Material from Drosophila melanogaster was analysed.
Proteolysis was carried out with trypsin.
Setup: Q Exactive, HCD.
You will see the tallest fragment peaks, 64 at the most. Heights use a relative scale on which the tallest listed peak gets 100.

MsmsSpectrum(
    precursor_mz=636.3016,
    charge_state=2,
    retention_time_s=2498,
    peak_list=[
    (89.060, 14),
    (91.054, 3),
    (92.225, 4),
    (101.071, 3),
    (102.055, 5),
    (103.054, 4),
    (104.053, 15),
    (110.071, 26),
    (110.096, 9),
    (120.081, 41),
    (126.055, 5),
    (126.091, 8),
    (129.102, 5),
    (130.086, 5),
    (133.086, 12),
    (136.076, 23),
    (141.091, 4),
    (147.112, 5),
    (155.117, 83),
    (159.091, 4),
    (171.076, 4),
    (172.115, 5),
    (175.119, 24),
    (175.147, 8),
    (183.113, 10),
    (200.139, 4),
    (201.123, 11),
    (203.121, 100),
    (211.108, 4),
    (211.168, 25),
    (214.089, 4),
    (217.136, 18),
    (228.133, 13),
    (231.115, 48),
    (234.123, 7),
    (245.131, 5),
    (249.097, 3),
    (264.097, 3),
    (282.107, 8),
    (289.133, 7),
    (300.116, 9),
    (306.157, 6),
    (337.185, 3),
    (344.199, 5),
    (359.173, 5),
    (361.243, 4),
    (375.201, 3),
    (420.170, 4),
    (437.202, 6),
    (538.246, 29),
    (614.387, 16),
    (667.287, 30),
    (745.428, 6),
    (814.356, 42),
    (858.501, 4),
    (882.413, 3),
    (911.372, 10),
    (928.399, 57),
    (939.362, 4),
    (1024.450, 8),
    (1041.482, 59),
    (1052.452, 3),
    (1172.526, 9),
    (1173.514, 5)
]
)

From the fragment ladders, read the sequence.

The precursor at m/z 636.3016 with charge 2+ has a neutral mass of 1270.589 Da.

Starting from water plus a proton (19.018), the y series reads from the C-terminus:
y1 175.119: +156.101 = R
y2 306.157: +131.038 = M
y3 437.202: +131.045 = M
y4 538.246: +101.044 = T
y5 667.287: +129.041 = E
y6 814.356: +147.069 = F
y7 928.399: +114.043 = N
y8 1041.482: +113.083 = L/I
y9 1172.526: +131.044 = M
Delta (MH+ - last y): 99.07 = V

The b ladder begins at 1.007 (a proton) and is read from the N-terminus:
b2 231.115: +230.108 = a gap that fits E + T, or M + V (order open)
b3 344.199: +113.084 = L/I

Sequence matched: VMLNFETMMR (theoretical mass 1270.587 Da). The masses do not tell L from I, so that choice is not read from the ladders.

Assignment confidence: firm, 99%
Peak labels:
a2	203.121
y8	1041.482
y7	928.399
b2	231.115
y6	814.356
immonium F	120.081
y5	667.287
y4	538.246
y1	175.119
int. ML-CO	217.136
immonium M	104.053
int. LN	228.133
y7-NH3	911.372
y9	1172.526
y8-NH3	1024.450
y2-NH3	289.133
y3	437.202
y2	306.157
immonium E	102.055
b3	344.199
int. ML	245.131
int. MLN	359.173
int. LN-CO	200.139
y3-NH3	420.170
int. LNF	375.201